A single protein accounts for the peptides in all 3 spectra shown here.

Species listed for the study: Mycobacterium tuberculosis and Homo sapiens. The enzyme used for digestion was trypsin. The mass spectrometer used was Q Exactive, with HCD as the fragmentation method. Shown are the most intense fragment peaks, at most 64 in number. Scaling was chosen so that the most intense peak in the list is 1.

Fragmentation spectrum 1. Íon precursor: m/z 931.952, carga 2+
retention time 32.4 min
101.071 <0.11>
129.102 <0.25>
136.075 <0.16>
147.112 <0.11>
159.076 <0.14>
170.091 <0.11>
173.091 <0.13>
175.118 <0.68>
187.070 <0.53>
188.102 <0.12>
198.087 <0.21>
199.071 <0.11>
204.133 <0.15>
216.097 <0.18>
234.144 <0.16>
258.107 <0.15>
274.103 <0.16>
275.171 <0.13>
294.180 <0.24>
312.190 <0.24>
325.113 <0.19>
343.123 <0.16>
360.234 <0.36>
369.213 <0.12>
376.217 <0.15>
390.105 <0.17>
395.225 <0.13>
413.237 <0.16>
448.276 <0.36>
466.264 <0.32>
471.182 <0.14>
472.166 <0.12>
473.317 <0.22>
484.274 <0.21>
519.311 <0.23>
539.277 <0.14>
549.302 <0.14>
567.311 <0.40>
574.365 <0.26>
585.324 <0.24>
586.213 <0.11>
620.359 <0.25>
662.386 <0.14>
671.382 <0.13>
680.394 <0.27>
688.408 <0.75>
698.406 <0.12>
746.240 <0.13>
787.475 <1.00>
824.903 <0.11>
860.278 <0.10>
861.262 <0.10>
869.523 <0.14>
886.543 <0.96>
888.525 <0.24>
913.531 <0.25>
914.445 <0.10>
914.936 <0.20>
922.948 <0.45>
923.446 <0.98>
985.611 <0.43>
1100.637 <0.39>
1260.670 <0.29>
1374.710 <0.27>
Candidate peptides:
* QSSGENC[+57.0215]DVVVNTLGKR: 99%
Fragment assignments:
* 175.118 = y1
* 360.234 = y3
* 473.317 = y4
* 574.365 = y5
* 688.408 = y6
* 787.475 = y7
* 886.543 = y8
* 985.611 = y9
* 1100.637 = y10
* 1260.670 = y11
* 1374.710 = y12
* 216.097 = b2
* 671.382 = y6-NH3
* 869.523 = y8-NH3
* 198.087 = b2-H2O
* 199.071 = b2-NH3
* 343.123 = b4-NH3
* 471.182 = b5-H2O
* 472.166 = b5-NH3
* 586.213 = b6-NH3
* 746.240 = b7-NH3
* 860.278 = b8-H2O
* 861.262 = b8-NH3
* 101.071 = a1
* 188.102 = a2
* 922.948 = precursor-H2O 2+
* 923.446 = precursor-NH3 2+
* 159.076 = int GE-CO
* 187.070 = int GE
* 274.103 = int SGE
* 390.105 = int NC[+57.0215]D
* 413.237 = int DVVV

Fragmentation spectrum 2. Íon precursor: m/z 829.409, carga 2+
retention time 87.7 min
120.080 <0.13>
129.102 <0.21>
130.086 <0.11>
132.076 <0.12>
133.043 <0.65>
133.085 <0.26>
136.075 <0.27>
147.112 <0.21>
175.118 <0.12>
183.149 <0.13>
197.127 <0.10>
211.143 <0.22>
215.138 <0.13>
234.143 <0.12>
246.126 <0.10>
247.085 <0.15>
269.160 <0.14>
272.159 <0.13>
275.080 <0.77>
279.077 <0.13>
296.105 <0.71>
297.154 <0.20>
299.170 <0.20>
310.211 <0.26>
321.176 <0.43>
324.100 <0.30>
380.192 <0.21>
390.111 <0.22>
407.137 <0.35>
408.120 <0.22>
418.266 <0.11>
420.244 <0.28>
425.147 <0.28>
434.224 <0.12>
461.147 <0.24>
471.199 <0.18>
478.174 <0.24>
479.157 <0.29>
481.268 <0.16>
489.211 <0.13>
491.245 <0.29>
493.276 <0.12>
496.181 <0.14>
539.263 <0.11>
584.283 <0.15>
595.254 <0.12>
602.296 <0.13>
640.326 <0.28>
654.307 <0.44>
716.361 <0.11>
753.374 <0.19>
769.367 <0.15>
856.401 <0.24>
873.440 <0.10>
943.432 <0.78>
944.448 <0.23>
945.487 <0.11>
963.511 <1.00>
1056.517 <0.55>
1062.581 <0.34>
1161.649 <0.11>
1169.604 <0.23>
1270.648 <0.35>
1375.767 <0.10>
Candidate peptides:
* GGC[+57.0215]ITLISSEGYVSSK: 99%
Fragment assignments:
* 147.112 = y1
* 234.143 = y2
* 321.176 = y3
* 420.244 = y4
* 640.326 = y6
* 769.367 = y7
* 856.401 = y8
* 943.432 = y9
* 1056.517 = y10
* 1169.604 = y11
* 1270.648 = y12
* 275.080 = b3
* 489.211 = b5
* 602.296 = b6
* 129.102 = y1-H2O
* 130.086 = y1-NH3
* 471.199 = b5-H2O
* 584.283 = b6-H2O
* 247.085 = a3
* 133.043 = imm(C(cam))
* 136.075 = imm(Y)

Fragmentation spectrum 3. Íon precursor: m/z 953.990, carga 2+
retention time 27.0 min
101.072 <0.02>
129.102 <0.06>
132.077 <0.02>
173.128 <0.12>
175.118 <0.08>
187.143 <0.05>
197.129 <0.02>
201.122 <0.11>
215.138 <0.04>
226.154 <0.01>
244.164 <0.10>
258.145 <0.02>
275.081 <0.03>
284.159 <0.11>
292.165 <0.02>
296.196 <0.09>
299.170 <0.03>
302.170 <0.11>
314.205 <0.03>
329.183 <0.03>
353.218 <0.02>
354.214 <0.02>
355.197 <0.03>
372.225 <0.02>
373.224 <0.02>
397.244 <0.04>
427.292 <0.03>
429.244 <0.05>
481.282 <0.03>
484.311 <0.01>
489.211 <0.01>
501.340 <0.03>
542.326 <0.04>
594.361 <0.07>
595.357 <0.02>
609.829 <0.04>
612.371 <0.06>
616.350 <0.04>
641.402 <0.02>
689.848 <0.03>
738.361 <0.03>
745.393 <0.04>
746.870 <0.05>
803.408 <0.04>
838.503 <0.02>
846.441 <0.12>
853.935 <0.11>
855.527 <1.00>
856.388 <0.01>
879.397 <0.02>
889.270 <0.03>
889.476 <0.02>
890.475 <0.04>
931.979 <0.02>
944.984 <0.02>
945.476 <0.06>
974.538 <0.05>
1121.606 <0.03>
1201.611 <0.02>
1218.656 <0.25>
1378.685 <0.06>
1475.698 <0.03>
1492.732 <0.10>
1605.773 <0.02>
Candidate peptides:
* TVTINC[+57.0215]PFKTENAQKR: 99%
Fragment assignments:
* 175.118 = y1
* 616.350 = y5
* 745.393 = y6
* 846.441 = y7
* 974.538 = y8
* 1121.606 = y9
* 1218.656 = y10
* 609.829 = y10 2+
* 1378.685 = y11
* 689.848 = y11 2+
* 1492.732 = y12
* 746.870 = y12 2+
* 803.408 = y13 2+
* 853.935 = y14 2+
* 201.122 = b2
* 302.170 = b3
* 1475.698 = y12-NH3
* 738.361 = y12-NH3 2+
* 284.159 = b3-H2O
* 397.244 = b4-H2O
* 173.128 = a2
* 944.984 = precursor-H2O 2+
* 945.476 = precursor-NH3 2+
* 187.143 = int TI-CO
* 197.129 = int TI-H2O
* 215.138 = int TI
* 275.081 = int NC[+57.0215]
* 296.196 = int VTI-H2O
* 314.205 = int VTI
* 329.183 = int TIN
* 373.224 = int PFK
* 489.211 = int TINC[+57.0215]
* 101.072 = imm(Q)

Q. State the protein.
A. Polymeric immunoglobulin receptor (PIGR, P01833, Homo sapiens).

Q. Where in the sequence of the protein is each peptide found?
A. GGCITLISSEGYVSSK (62-77), TVTINCPFKTENAQKR (147-162), QSSGENCDVVVNTLGKR (273-289).

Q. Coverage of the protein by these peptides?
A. 6% (49 of 764 residues).